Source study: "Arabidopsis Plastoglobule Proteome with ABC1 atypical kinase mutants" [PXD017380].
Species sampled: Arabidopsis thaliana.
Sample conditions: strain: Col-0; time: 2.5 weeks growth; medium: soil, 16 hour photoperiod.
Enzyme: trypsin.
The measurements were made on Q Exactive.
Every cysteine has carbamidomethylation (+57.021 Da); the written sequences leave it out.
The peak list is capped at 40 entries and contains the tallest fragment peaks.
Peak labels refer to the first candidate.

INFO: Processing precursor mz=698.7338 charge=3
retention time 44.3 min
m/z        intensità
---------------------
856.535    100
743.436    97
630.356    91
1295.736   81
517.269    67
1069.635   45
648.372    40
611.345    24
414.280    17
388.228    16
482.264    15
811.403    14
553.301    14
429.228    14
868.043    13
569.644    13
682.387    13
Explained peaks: y3 = 388.23; y4 = 517.27; y5 = 630.36; y6 = 743.44; y7 = 856.54; y10 = 1069.64; y12 = 1295.74; y12++ = 648.37; b4 = 429.23; int. PEGGVL = 553.30
Best match: VESLVASLPEGGVLLLENVR
Match confidence: 0.90
Alternative assignments: nothing close
Modified residues: none
Molecular formula: C93H160N24O30
Monoisotopic mass: 2093.1732 Da
Mass error: +3.0 ppm
Cleavages seen: 8 of 19
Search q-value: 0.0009
Organism: Arabidopsis thaliana
Precursor neutral mass: 2093.180 Da
Peptide ends: one end was not made by the enzyme
Order taken from the database: V1-L4, V5-L8, P9-E10, G11-V13, N18-R20